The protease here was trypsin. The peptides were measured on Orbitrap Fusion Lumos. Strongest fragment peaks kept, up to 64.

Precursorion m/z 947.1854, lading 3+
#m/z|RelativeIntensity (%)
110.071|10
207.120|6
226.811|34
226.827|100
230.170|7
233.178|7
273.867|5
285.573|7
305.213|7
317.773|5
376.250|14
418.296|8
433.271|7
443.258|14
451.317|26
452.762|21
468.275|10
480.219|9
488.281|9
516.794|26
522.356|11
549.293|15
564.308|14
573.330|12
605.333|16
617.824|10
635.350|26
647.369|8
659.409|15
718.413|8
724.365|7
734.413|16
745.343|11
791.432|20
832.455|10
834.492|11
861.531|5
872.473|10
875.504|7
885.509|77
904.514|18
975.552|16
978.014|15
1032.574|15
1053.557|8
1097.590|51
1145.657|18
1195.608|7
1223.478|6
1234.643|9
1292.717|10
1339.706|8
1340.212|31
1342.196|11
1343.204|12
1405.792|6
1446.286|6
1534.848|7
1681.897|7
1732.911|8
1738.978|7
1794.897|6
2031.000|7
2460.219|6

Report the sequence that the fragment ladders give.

The neutral mass calculated from the precursor m/z 947.1854 and charge 3+ is 2838.534 Da.

y ladder, read from the C-terminal end, beginning with water plus a proton (19.018):
y1 451.317: +432.299 = K(+304.21)
y2 522.356: +71.039 = A
y3 659.409: +137.053 = H
y5 885.509: +226.100 = a mass that would fit E + P
y7 1097.590: +212.081 = a mass that would fit D + P
y8 1234.643: +137.053 = H
Going from the last y ion to the whole peptide (MH+): 1604.90 = a gap that this step does not resolve

Reading the b ions from the N-terminus, with a proton (1.007) as the start:
b1 376.250: +375.243 = A with the terminal +304.21
b2 433.271: +57.021 = G
b3 564.308: +131.037 = M
b4 635.350: +71.042 = A
b5 734.413: +99.063 = V
b6 791.432: +57.019 = G
b7 904.514: +113.082 = L/I
b8 975.552: +71.038 = A
b9 1032.574: +57.022 = G
b10 1145.657: +113.083 = L/I
b11 1292.717: +147.060 = F
b12 1405.792: +113.075 = L/I
b13 1534.848: +129.056 = E

From b 1534.848, y 1234.643 and the neutral mass: 71.06 = A

The steps fix (tmtpro)-AGMAVGLAGLFLEAH(212.081 Da)(226.100 Da)HAK(tmtpro), where a mass stands for residues that they leave open. Each L may be isoleucine.

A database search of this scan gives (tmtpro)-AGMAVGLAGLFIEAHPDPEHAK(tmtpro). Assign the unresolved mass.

212.081: PD, 212.080 by calculation
226.100: PE, 226.095 by calculation
Peptide mass: 2838.535 Da (calculated).

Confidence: 0.99
Fragment ions:
110.071,imm(H)
305.213,intact tag
376.250,b1
433.271,b2
443.258,y5^2
451.317,y1
522.356,y2
549.293,y7^2
564.308,b3
617.824,y8^2
635.350,b4
659.409,y3
734.413,b5
791.432,b6
885.509,y5
904.514,b7
975.552,b8
978.014,b17^2
1032.574,b9
1053.557,y17^2
1097.590,y7
1145.657,b10
1195.608,y20-17^2
1234.643,y8
1292.717,b11
1405.792,b12
1534.848,b13